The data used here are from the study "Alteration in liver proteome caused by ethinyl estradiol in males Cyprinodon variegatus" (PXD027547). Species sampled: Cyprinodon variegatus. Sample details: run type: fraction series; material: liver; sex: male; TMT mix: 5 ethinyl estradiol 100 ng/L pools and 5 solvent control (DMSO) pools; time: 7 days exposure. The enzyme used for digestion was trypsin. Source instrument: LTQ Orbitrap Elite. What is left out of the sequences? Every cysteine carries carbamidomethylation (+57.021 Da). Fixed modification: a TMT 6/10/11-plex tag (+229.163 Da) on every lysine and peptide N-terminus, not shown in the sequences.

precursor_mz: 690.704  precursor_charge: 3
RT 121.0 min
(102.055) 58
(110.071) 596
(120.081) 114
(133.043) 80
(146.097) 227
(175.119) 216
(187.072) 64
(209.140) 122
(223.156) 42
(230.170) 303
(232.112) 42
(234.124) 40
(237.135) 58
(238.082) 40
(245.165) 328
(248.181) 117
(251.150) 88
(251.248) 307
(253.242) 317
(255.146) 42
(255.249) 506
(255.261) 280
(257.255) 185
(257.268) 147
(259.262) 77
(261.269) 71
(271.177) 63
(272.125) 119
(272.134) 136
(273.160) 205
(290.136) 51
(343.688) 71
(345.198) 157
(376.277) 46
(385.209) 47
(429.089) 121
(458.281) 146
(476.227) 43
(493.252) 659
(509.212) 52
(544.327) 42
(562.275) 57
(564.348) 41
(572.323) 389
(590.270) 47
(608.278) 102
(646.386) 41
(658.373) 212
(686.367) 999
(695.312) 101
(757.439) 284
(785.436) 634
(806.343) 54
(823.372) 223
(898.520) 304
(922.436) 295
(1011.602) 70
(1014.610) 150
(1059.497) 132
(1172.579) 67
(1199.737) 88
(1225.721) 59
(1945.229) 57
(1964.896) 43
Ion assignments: 175.119 = y1, 493.252 = y4, 608.278 = y5, 695.312 = y6, 823.372 = y7, 922.436 = y8, 1059.497 = y9, 1172.579 = y10, 345.198 = b1, 458.281 = b2, 572.323 = b3, 686.367 = b4, 785.436 = b5, 898.520 = b6, 1011.602 = b7, 272.134 = y2-NH3, 476.227 = y4-NH3, 806.343 = y7-NH3, 544.327 = a3, 658.373 = a4, 757.439 = a5, 209.140 = internal-HV-CO, 223.156 = internal-LH-CO, 237.135 = internal-HV, 251.150 = internal-LH, 110.071 = imm H, 120.081 = imm F, 230.170 = tag ion
Shortlist:
  DLNNVILHVQSN[Deamidated]GFNR: secure
Modifications: deamidation on N12 | Formula: C87[13C]4H145N26[15N]O28 | Calculated monoisotopic mass: 2069.0857 Da | Matched intensity: 61% | Bonds covered: 13 of 15 | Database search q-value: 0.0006 | Precursor neutral mass: 2069.090 Da | Stretches of unproven order: G13-N15